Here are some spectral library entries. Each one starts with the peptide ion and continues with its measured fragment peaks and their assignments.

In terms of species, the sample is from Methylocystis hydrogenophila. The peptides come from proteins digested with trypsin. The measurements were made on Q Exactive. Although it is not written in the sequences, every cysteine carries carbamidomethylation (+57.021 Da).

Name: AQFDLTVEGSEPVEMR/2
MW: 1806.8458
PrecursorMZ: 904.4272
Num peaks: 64
159.0919 6
169.0972 2
175.1190 7 y1
183.0765 6 b2-NH3
186.0878 4
195.1131 3
200.1029 17 b2
262.1181 5
266.1498 9
301.1141 19
306.1597 5 y2
313.1647 5
327.1306 2
329.1086 2
341.1607 9
347.1719 2 b3
372.1527 3
391.1610 3 int QFD
398.1815 7
399.1642 3
416.1938 4
459.2222 3
462.1966 5 b4
478.2303 3
483.2719 7
489.2461 6
511.2672 14
547.2885 3
557.2529 3
574.2727 4
585.2428 6
586.2817 5
594.3005 3
602.2714 5
625.3109 5
626.2930 10
631.3232 13 y5
637.2899 3
642.2654 5
643.3196 79
644.3126 3
658.3228 4 b6-H2O
659.2931 4
670.3221 5
718.8512 100
741.3696 3
755.3513 9
757.3741 4
760.3745 3
772.3763 6
847.3986 5 y7
886.4138 3
959.4684 8
1015.4460 3 y9-H2O
1033.4611 32 y9
1132.5317 18 y10
1171.5525 24
1233.5773 25 y11
1242.5940 4
1339.6410 21
1346.6665 6 y12
1436.6949 24
1461.6918 7 y13
1608.7610 7 y14
Match confidence: confident

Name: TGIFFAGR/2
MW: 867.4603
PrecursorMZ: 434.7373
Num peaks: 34
69.0707 3
69.1186 1
70.0659 3
74.0608 12 a1
84.0451 1
86.0971 100 immonium L/I
120.0810 11 immonium F
131.0816 5 a2
143.1177 3 int GI-CO
158.0928 2 y1-NH3
159.0764 13 b2
171.1128 1 int GI
175.1189 5 y1
185.1647 1
215.1143 2 y2-NH3
227.1391 2
229.1411 4
232.1404 3 y2
233.1649 5 int IF-CO
244.1653 2 a3
254.1498 1 b3-H2O
261.1593 3 int IF
267.1490 3 int FF-CO
272.1604 10 b3
286.1515 3 y3-NH3
295.1442 3 int FF
299.1609 2 y5++
303.1772 10 y3
366.1811 1 int FFA
450.2458 29 y4
580.2925 2 y5-NH3
597.3144 62 y5
710.3995 5 y6
767.4196 5 y7
Match confidence: confident

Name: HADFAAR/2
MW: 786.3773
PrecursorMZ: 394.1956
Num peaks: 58
60.0566 1
69.3551 1
70.0659 9
72.0816 5
74.0608 1
84.0449 3
84.0814 29
86.0970 6
101.1078 3
102.0554 2
110.0716 100 immonium H
112.0872 3 immonium R-NH3
115.0869 6 int AA-CO
116.0708 2
120.0808 6 immonium F
129.1024 27
130.0866 2
136.0759 3
138.0661 5
141.0660 2
143.0817 2 int AA
147.1126 2
158.0924 4 y1-NH3
175.1190 17 y1
181.1084 17 a2
183.1495 4
209.1036 23 b2
209.1219 3
223.1194 2
229.1289 2 y2-NH3
246.1560 2 y2
287.1482 1
300.1653 2 y3-NH3
301.1646 2
306.1190 2 b3-H2O
317.1940 1 y3
324.1308 3 b3
334.1402 3 int ADF
358.6773 2
359.2398 3
383.2139 2
385.1864 4 parent-H2O++
385.2360 4
385.7326 2
405.1746 2 int ADFA
445.2281 1
454.2535 3
464.2615 15 y4
468.2552 1
488.2803 2
518.7820 4
542.2352 3 b5
559.3201 19
579.2885 21 y5
601.3202 2
650.3256 25 y6
658.3876 8
664.3013 1
Match confidence: confident

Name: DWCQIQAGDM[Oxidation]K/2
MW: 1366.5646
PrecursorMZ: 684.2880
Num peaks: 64
101.0716 5 immonium Q
110.0715 12
129.1022 17 y1-H2O
130.0651 18
130.0863 7 y1-NH3
132.0808 19
133.0430 56 immonium C(cam)
136.0759 8
143.0451 22
147.1125 14 y1
159.0915 11 immonium W
173.0925 7
175.1189 9
178.0645 23
187.0869 16
199.1803 12
201.0869 14
216.0981 7
227.1752 5
230.1495 12 y2-CH4SO
256.1076 5
272.0695 7
272.1239 5
274.1184 100 a2
284.1025 27 b2-H2O
289.0962 59 int CQ
294.1479 47 y2
302.1135 65 b2
319.1410 12
345.0863 6
353.1839 5
402.1889 15
409.1753 11 y3
462.1438 32 b3
466.1961 33 y4
473.2370 22 y5-CH4SO
479.1663 10
499.1914 8
525.2224 8 y9-NH3++
532.2867 10
533.7355 17 y9++
537.2341 49 y5
584.2630 15
590.2011 18 b4
601.2902 20 y6-CH4SO
633.3420 5
647.2814 13 y6-H2O
648.2674 28 y6-NH3
665.2916 41 y6
675.2956 6 a5
703.2837 11 b5
714.3776 24 y7-CH4SO
773.3278 6
778.3755 46 y7
825.4127 13
842.4318 15 y8-CH4SO
889.4125 20 y8-NH3
906.4333 29 y8
924.4537 5
925.4592 7
1002.4670 27 y9-CH4SO
1049.4333 10 y9-NH3
1066.4663 37 y9
1140.5455 14
Match confidence: confident